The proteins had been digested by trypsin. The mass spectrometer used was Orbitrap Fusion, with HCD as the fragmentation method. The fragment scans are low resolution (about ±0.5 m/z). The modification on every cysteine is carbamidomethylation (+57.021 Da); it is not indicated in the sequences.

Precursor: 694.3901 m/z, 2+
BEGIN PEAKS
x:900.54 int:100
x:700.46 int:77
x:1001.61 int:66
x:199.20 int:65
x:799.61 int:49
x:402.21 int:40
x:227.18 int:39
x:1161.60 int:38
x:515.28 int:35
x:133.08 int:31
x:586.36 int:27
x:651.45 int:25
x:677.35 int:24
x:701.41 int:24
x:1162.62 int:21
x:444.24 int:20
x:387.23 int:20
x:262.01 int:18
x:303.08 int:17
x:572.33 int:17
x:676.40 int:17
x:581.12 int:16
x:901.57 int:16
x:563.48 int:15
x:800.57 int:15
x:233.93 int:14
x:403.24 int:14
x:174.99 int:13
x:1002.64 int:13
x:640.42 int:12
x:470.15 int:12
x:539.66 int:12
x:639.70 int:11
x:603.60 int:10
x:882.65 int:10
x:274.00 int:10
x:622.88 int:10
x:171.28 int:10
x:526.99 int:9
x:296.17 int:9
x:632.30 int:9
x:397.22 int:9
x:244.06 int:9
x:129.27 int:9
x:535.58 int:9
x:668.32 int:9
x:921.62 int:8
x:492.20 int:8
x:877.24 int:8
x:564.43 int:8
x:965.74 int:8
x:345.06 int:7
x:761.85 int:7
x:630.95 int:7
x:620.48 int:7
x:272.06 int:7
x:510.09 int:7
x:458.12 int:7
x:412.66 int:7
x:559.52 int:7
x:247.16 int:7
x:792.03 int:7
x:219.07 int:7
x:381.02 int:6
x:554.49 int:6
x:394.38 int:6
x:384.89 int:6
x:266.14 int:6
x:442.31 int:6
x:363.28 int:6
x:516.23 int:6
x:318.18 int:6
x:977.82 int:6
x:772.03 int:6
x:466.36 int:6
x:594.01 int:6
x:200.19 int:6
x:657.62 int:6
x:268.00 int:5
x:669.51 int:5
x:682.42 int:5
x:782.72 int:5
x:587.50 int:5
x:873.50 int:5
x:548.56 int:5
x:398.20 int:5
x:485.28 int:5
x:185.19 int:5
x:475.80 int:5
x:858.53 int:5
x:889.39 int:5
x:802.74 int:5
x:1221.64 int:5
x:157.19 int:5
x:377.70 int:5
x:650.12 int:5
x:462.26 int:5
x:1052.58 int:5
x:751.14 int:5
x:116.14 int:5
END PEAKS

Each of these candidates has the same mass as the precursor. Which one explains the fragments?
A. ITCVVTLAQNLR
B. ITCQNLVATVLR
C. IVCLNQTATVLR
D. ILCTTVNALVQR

Answer: D
The counts of b and y ions that match are 5 for A, 6 for B, 6 for C and 15 for D.

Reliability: 99%
Annotated peaks: y8+ at 900.54, y6+ at 700.46, y9+ at 1001.61, a2+ at 199.20, y7+ at 799.61, y3+ at 402.21, b2+ at 227.18, y10+ at 1161.60, y4+ at 515.28, y5+ at 586.36, y6+ M+1 at 701.41, y10+ M+1 at 1162.62, b3+ at 387.23, y2+ at 303.08, y8+ M+1 at 901.57, y7+ M+1 at 800.57, y3+ M+1 at 403.24, y1+ at 174.99, y9+ M+1 at 1002.64, b4-H2O+ at 470.15, y4+ M+1 at 516.23, y6-H2O+ at 682.42, y5+ M+1 at 587.50, b8+ at 873.50, y1-H2O+ at 157.19